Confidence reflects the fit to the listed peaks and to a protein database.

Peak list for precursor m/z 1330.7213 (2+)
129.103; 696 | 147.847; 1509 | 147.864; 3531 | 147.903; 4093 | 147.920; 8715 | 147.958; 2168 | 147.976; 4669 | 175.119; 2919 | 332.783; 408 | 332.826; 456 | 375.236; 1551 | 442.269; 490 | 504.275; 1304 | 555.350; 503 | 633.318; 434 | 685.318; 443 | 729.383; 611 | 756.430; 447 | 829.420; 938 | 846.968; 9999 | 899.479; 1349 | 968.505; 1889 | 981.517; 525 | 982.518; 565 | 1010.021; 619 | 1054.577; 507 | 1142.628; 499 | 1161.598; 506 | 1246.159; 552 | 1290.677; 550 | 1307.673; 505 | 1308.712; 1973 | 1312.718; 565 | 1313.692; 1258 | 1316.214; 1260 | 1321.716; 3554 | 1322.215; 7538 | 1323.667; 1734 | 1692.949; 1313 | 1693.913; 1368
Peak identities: 175.12 -> y1; 375.24 -> y3; 504.28 -> y4; 633.32 -> y5; 1692.95 -> y15; 846.97 -> y15^2; 981.52 -> y18^2; 1010.02 -> y19^2; 442.27 -> b5; 555.35 -> b6; 756.43 -> b9; 968.51 -> b11; 829.42 -> y7-NH3; 1142.63 -> y10-NH3; 1321.72 -> precursor-H2O^2; 1322.22 -> precursor-NH3^2
Rank 1: VALTGLSGGPDLSSVFSLLGREETVR
Confidence: fairly confident
Formula: C116H194N32O39 | Calculated monoisotopic mass: 2659.4181 Da | Precursor error: +3.7 ppm | Matched intensity: 46% | Protein: Glutamate--tRNA ligase (gltX, B2UN91) | Residues: 400-425 | Protein's organism: Akkermansia muciniphila | Measured neutral mass: 2659.428 Da | Residues whose order the peaks leave open: V1-G5, P10-D11, L12-R21, T24-V25

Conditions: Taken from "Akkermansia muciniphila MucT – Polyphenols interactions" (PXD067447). The material is from Akkermansia muciniphila ATCC BAA-835. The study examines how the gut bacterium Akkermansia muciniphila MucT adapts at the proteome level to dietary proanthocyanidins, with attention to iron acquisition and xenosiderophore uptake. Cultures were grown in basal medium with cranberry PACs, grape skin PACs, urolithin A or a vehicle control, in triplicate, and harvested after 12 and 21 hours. Sample details: strain: MucT (ATCC BAA-835); material: cells; medium: basal medium; treatment: vehicle control; time: 21 h. Digest: trypsin. How were the spectra acquired? On Orbitrap Exploris 480, using HCD.